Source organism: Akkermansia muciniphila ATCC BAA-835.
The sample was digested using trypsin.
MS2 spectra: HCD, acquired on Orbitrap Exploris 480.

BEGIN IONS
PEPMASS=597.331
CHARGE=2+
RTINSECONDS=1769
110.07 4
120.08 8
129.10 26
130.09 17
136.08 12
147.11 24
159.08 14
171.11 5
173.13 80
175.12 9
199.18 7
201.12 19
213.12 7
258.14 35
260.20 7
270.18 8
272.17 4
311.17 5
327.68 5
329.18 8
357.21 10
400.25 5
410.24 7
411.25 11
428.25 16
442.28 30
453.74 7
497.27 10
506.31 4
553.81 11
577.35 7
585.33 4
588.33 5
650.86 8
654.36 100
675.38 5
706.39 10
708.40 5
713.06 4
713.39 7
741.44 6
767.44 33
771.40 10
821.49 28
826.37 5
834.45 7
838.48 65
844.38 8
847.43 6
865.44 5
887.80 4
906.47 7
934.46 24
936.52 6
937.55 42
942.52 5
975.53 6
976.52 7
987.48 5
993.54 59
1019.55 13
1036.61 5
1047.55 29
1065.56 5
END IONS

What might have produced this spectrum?
SLGDIREYLK (confident)

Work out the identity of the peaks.
y1-H2O at 129.10, y1-NH3 at 130.09, immonium Y at 136.08, y1 at 147.11, int(LG) at 171.11, a2 at 173.13, b2 at 201.12, b3 at 258.14, y2 at 260.20, y6++ at 411.25, y8++ at 497.27, y9++ at 553.81, p-H2O++ at 588.33, y5 at 708.40, b7 at 771.40, y6 at 821.49, a8 at 906.47, b8 at 934.46, y7 at 936.52, y8-H2O at 975.53, y8-NH3 at 976.52, y8 at 993.54, a9 at 1019.55, b9 at 1047.55
Likely also present: RVDAEDGTLQEAIAFR, 3+, precursor 597.64. Ions: y1 at 175.12, y4 at 506.31, y5 at 577.35, y6 at 706.39, y7 at 834.45, b8 at 844.38